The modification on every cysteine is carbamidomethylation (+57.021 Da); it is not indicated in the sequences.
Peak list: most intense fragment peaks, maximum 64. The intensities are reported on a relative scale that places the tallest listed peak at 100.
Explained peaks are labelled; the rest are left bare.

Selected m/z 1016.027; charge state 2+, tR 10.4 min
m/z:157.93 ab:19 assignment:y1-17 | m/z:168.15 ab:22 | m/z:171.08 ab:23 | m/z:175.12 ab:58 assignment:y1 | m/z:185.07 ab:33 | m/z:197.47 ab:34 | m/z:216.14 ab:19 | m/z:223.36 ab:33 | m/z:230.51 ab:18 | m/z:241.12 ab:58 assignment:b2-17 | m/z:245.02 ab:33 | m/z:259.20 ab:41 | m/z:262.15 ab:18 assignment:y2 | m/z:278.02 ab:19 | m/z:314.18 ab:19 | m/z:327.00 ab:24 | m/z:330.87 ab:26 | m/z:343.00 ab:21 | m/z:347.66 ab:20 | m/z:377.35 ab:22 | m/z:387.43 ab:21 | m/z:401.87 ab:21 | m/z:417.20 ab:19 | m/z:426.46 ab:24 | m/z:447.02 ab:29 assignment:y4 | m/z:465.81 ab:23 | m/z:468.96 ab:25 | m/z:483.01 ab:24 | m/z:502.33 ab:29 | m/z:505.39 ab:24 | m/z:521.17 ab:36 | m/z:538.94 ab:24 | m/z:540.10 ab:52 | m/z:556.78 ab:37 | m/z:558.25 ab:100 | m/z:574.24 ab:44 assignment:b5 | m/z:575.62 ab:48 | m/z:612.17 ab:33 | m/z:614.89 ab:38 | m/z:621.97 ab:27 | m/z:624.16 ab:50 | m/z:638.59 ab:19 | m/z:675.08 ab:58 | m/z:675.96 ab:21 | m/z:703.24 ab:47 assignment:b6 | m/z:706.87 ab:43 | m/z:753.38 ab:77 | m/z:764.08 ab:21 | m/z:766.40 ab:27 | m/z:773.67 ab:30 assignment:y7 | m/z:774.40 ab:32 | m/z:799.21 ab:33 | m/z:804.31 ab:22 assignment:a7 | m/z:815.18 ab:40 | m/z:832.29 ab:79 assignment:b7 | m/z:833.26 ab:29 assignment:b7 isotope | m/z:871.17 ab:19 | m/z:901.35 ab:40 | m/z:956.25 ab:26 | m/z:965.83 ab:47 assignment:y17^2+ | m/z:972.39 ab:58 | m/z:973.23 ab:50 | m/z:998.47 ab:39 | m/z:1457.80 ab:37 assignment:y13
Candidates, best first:
#1 TRTSQEELLAEVVQGQSR (0.99)
Mods: none | Share of listed intensity explained: 24% | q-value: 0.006 | Observed mass: 2030.039 Da | Order taken from the database: R2-Q5, L8-E11, V12-Q14, G15-Q16

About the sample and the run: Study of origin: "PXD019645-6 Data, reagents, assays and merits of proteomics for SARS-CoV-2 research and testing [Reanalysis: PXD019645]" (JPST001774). The proteins were cleaved with trypsin. The instrument in this experiment was Orbitrap Fusion Lumos. Low-resolution MS/MS; allow 0.5 m/z on fragment masses.